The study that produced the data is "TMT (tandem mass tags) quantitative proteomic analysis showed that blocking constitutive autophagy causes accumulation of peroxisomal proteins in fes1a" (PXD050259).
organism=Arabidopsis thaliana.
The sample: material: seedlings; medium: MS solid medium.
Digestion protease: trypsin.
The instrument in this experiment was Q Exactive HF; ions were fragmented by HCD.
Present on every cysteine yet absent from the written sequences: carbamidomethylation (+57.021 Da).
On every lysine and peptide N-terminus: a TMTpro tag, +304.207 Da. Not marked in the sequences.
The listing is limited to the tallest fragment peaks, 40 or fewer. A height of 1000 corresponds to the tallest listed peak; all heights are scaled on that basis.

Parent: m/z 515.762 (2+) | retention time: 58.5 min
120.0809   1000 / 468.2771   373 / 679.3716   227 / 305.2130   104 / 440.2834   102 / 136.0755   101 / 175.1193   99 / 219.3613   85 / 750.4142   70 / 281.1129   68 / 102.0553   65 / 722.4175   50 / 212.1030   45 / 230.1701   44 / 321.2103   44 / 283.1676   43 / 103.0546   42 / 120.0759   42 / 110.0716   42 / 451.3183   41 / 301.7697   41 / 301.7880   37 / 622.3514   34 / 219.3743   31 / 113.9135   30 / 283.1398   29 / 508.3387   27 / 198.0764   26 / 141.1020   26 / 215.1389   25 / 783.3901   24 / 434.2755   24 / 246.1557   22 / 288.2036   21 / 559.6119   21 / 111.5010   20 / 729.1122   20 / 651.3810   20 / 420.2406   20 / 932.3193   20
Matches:
  YPGGAFD	likely, 80%
  other	long shot, 20%
Neutral mass: 1029.509 Da
Fragment assignments:
281.1129	y2 +FD
468.2771	b1 +Y
622.3514	b3 +PG
679.3716	b4 +G
750.4142	b5 +A
440.2834	a1
651.3810	a4
722.4175	a5
212.1030	internal PGG
283.1398	internal PGGA
120.0809	F immonium
136.0755	Y immonium
305.2130	intact tag